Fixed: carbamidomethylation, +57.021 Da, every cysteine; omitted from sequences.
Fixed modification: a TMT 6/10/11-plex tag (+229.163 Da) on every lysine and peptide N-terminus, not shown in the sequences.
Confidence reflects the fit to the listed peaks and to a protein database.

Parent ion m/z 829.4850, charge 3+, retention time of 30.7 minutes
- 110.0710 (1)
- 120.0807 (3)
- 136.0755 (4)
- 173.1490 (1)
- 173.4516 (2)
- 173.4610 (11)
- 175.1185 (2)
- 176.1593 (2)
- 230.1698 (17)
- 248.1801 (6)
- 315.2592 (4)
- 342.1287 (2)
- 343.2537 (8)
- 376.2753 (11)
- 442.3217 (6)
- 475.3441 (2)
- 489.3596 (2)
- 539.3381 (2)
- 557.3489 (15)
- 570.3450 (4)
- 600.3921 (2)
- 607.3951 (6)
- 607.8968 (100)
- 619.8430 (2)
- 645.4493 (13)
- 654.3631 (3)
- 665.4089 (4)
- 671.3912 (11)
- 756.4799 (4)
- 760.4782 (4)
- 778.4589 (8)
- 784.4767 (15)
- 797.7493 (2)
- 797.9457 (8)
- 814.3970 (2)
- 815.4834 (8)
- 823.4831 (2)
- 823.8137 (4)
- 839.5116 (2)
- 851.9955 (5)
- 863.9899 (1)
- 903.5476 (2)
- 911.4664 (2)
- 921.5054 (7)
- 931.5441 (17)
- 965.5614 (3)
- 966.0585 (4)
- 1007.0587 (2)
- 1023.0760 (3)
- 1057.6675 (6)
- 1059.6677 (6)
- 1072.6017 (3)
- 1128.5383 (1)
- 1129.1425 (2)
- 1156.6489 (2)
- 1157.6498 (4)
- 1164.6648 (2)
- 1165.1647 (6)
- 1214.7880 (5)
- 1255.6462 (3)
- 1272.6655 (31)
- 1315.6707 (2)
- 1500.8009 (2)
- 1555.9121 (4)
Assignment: LVDNIFPEDPKDGLVK 99%
Modified residues: only the fixed ones | Molecular formula: C106[13C]12H191N22[15N]3O32 | Mass error: -2.8 ppm | Bonds covered: 12 of 15 | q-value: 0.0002 | Protein: Protein EFR3 homolog A (EFR3A, Q14156) | Location: 19-34 | Precursor neutral mass: 2485.433 Da | Residues the ladder does not order: P7-E8, P10-K11, G13-L14
Interpreted peaks: 120.0807 -> imm F, 230.1698 -> whole tag, 315.2592 -> a1, 342.1287 -> int(PED), 343.2537 -> b1, 376.2753 -> y1, 442.3217 -> b2, 475.3441 -> y2, 539.3381 -> b3-H2O, 557.3489 -> b3, 570.3450 -> int(DPK), 607.8968 -> y7++, 645.4493 -> y4, 654.3631 -> b4-NH3, 665.4089 -> y8++, 671.3912 -> b4, 756.4799 -> a5, 760.4782 -> y5, 778.4589 -> y10++, 784.4767 -> b5, 823.4831 -> precursor-H2O+++, 823.8137 -> precursor-NH3+++, 851.9955 -> y11++, 863.9899 -> b11++, 903.5476 -> a6, 911.4664 -> int(PEDPKD), 921.5054 -> b12++, 931.5441 -> b6, 965.5614 -> y13++, 966.0585 -> y13++ iso1, 1023.0760 -> y14++, 1072.6017 -> y15++, 1157.6498 -> b8, 1214.7880 -> y7, 1255.6462 -> b9-NH3, 1272.6655 -> b9, 1555.9121 -> y10

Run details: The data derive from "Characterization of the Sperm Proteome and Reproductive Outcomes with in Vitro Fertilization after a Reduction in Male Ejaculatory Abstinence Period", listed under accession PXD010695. Organism: Homo sapiens. Sperm proteins digested with trypsin; label-free LC-MS/MS proteomics and analysis of lysine modifications (trimethyl, butyryl, propionyl, malonyl). The sample: material: sperm from semen; clinical group: normal. Protease for the digest: trypsin. Peptides were fragmented with HCD and the spectra were recorded on Orbitrap Fusion.